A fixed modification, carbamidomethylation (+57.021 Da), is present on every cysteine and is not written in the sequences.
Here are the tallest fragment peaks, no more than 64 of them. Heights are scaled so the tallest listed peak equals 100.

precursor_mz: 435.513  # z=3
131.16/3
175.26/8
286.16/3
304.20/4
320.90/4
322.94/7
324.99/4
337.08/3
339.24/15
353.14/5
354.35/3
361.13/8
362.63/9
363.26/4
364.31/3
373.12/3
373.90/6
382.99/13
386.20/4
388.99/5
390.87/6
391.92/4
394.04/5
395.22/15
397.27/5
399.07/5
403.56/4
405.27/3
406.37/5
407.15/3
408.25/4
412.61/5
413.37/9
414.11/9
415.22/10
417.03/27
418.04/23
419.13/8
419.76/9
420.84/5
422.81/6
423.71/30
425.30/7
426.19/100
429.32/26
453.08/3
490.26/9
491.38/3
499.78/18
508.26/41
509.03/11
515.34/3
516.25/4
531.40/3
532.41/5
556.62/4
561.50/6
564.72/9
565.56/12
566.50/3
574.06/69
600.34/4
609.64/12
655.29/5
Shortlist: {"CEAPALS[Phospho]FSDK": "long shot, 35%", "CEAPALSFS[Phospho]DK": "long shot, 20%", "something unlisted": "toss-up, 45%"}
Observed mass: 1303.517 Da
Labelled peaks for the leading candidate:
131.16/3 [?]
175.26/8 [y3(2+)]
286.16/3 [?]
304.20/4 [?]
320.90/4 [?]
322.94/7 [?]
324.99/4 [?]
337.08/3 [?]
339.24/15 [?]
353.14/5 [?]
354.35/3 [?]
361.13/8 [b3]
362.63/9 [?]
363.26/4 [?]
364.31/3 [?]
373.12/3 [?]
373.90/6 [?]
382.99/13 [?]
386.20/4 [?]
388.99/5 [?]
390.87/6 [?]
391.92/4 [?]
394.04/5 [?]
395.22/15 [?]
397.27/5 [?]
399.07/5 [?]
403.56/4 [?]
405.27/3 [?]
406.37/5 [?]
407.15/3 [?]
408.25/4 [?]
412.61/5 [?]
413.37/9 [?]
414.11/9 [?]
415.22/10 [y7-H2O(2+)]
417.03/27 [?]
418.04/23 [?]
419.13/8 [?]
419.76/9 [?]
420.84/5 [?]
422.81/6 [?]
423.71/30 [?]
425.30/7 [?]
426.19/100 [?]
429.32/26 [?]
453.08/3 [?]
490.26/9 [?]
491.38/3 [?]
499.78/18 [?]
508.26/41 [y9(2+)]
509.03/11 [?]
515.34/3 [?]
516.25/4 [?]
531.40/3 [?]
532.41/5 [?]
556.62/4 [?]
561.50/6 [?]
564.72/9 [?]
565.56/12 [?]
566.50/3 [?]
574.06/69 [?]
600.34/4 [?]
609.64/12 [?]
655.29/5 [?]

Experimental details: The biological source of the sample is Mus musculus. For these measurements the instrument was LTQ Orbitrap Elite. Fragment tolerance: 0.5 m/z.